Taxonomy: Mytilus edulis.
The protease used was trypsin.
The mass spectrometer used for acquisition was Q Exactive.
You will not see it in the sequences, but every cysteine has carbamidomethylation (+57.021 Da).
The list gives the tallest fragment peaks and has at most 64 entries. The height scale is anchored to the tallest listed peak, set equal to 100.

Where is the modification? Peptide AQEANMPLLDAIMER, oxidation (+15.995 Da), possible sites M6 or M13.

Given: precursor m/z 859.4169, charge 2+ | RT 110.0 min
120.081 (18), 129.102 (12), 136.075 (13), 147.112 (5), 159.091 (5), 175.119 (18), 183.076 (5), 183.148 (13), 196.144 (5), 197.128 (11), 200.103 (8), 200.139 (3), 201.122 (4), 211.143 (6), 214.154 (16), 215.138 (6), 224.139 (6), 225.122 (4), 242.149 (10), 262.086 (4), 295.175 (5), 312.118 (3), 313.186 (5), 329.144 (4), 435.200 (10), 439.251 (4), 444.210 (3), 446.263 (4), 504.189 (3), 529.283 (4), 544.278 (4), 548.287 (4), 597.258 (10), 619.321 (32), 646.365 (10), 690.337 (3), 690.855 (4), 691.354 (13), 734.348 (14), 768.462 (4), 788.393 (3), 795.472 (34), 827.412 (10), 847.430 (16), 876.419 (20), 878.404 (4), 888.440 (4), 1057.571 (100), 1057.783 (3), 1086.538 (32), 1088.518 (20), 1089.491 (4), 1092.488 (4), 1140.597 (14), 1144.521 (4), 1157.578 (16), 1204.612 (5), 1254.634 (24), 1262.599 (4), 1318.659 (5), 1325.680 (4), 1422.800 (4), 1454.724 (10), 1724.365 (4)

M6 accounts for y5 at 619.321, y7 at 847.430 and y9 at 1057.571, which M13 cannot do. The answer is M6, corresponding to AQEANM[Oxidation]PLLDAIMER.

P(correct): 99%
Peak identities:
y1	175.119
y3	435.200
y4	548.287
y5	619.321
y6	734.348
y7	847.430
y9	1057.571
y9²⁺	529.283
y10	1204.612
y11	1318.659
b2	200.103
b3	329.144
y12-CH4SO	1325.680
y13-CH4SO	1454.724
b2-NH3	183.076
b3-NH3	312.118
b6-CH4SO	597.258
precursor-CH4SO²⁺	827.412
internal-PLLD	439.251